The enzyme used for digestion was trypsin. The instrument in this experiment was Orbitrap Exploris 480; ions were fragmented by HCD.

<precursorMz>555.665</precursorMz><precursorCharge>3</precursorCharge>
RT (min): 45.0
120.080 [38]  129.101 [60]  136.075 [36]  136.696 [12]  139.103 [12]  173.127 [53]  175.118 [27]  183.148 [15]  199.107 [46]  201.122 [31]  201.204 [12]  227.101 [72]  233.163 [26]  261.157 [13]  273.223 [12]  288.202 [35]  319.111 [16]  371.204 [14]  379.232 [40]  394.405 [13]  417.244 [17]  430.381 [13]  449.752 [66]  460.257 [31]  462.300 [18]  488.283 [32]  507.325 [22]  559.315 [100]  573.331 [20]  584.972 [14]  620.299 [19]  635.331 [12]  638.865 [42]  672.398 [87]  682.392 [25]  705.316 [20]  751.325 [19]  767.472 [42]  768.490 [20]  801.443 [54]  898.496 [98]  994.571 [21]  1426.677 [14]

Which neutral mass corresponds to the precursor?
It comes to 1663.973 Da, via (m/z − 1.00728) × 3.

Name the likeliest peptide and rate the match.
  LFKPPLAPELAAELR - 99%

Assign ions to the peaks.
559.315 y5 | 898.496 y8 | 672.398 y6 | 227.101 internal PE | 449.752 y8++ | 801.443 y7 | 199.107 internal PE-CO | 767.472 b7 | 638.865 y12++ | 379.232 internal PPLA | 120.080 Imm-F | 288.202 y2 | 488.283 y4 | 175.118 y1 | 233.163 a2 | 417.244 y3 | 261.157 b2